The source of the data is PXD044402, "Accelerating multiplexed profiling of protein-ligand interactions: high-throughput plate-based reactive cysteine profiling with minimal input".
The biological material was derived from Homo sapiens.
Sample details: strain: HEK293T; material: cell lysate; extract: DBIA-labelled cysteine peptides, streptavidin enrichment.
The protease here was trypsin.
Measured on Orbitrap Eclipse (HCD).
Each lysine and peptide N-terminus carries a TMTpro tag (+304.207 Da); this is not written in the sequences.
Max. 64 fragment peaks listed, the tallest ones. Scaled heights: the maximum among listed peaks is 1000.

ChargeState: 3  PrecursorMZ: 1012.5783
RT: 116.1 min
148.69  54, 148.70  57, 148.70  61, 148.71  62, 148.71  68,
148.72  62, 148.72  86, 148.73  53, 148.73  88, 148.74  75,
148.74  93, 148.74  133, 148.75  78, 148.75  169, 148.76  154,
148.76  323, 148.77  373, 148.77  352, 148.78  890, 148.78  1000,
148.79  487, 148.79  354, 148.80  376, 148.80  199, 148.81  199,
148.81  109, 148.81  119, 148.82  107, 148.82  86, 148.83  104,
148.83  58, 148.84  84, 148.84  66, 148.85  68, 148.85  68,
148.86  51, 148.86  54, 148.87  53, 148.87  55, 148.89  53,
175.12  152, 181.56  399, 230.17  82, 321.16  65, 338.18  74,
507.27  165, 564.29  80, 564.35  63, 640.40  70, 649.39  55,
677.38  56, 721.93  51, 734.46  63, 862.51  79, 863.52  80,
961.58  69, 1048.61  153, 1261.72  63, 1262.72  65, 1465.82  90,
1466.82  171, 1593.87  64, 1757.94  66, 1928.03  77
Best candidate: SDGIKGLYQGFNVSVQGIIIYR [99%]
Modified residues: only the fixed ones
Intensity explained: 17%
Backbone bonds with an ion: 14 of 21
From protein: ADP/ATP translocase 2 (SLC25A5, P05141)
Protein's organism: Homo sapiens
Neutral mass: 3034.713 Da
Order not shown by the fragments: S1-D2, K5-L7, G10-F11, N12-V13, G17-I18
Assignments:
148.69  54 "?", 148.70  57 "?", 148.70  61 "?", 148.71  62 "?", 148.71  68 "?",
148.72  62 "?", 148.72  86 "?", 148.73  53 "?", 148.73  88 "?", 148.74  75 "?",
148.74  93 "?", 148.74  133 "?", 148.75  78 "?", 148.75  169 "?", 148.76  154 "?",
148.76  323 "?", 148.77  373 "?", 148.77  352 "?", 148.78  890 "?", 148.78  1000 "?",
148.79  487 "?", 148.79  354 "?", 148.80  376 "?", 148.80  199 "?", 148.81  199 "?",
148.81  109 "?", 148.81  119 "?", 148.82  107 "?", 148.82  86 "?", 148.83  104 "?",
148.83  58 "?", 148.84  84 "?", 148.84  66 "?", 148.85  68 "?", 148.85  68 "?",
148.86  51 "?", 148.86  54 "?", 148.87  53 "?", 148.87  55 "?", 148.89  53 "?",
175.12  152 "y1+", 181.56  399 "?", 230.17  82 "?", 321.16  65 "y2-NH3+", 338.18  74 "y2+",
507.27  165 "b2+", 564.29  80 "b3+", 564.35  63 "y4+", 640.40  70 "b7++", 649.39  55 "a4+",
677.38  56 "b4+", 721.93  51 "b8++", 734.46  63 "y6+", 862.51  79 "y7+", 863.52  80 "y7+ isotope",
961.58  69 "y8+", 1048.61  153 "y9+", 1261.72  63 "y11+", 1262.72  65 "y11+ isotope", 1465.82  90 "y13+",
1466.82  171 "?", 1593.87  64 "y14+", 1757.94  66 "?", 1928.03  77 "?"